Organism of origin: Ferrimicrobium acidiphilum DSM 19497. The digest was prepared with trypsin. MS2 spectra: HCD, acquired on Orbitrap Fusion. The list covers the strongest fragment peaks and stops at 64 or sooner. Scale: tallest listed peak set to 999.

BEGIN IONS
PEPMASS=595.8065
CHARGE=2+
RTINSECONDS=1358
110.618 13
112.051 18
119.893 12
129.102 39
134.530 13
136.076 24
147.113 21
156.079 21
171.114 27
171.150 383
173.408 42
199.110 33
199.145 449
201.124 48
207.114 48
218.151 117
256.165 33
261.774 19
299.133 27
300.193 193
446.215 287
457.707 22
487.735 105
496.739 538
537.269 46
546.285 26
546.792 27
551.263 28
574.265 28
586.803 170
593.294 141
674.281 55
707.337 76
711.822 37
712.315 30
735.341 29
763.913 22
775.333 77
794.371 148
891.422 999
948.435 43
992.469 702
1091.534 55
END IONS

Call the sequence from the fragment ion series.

The precursor, m/z 595.8065 with charge state 2+, has neutral mass 1189.598 Da.

y series read C-terminus first; origin at water plus a proton (19.018):
y1 147.113: +128.095 = K
y2 218.151: +71.038 = A
y 593.294: +375.143 = a stretch of undetermined residues
y 707.337: +114.043 = N
y 794.371: +87.034 = S
y 891.422: +97.051 = P
y 992.469: +101.047 = T
y 1091.534: +99.065 = V
Interval from the last y ion to the full peptide (MH+): 99.07 = V

In the b series, reading runs from the N-terminus and begins at a proton (1.007):
b2 199.145: +198.138 = a gap consistent with V + V
b3 300.193: +101.048 = T

Partial sequence: VVTPSN[gap 375.143]AK.

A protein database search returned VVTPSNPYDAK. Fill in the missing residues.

Gap 375.143 -> PYD (375.143)
The peptide's calculated mass is 1189.598 Da.

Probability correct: 99%
Interpreted peaks: 129.102 -> y1-H2O; 136.076 -> Imm-Y; 147.113 -> y1; 171.114 -> int TP-CO; 171.150 -> a2; 199.110 -> int TP; 199.145 -> b2; 201.124 -> y2-NH3; 218.151 -> y2; 299.133 -> int PSN; 300.193 -> b3; 446.215 -> y8²⁺; 487.735 -> y9-H2O²⁺; 496.739 -> y9²⁺; 537.269 -> y10-H2O²⁺; 586.803 -> p-H2O²⁺; 593.294 -> y5; 674.281 -> int PSNPYD; 707.337 -> y6; 794.371 -> y7; 891.422 -> y8; 992.469 -> y9; 1091.534 -> y10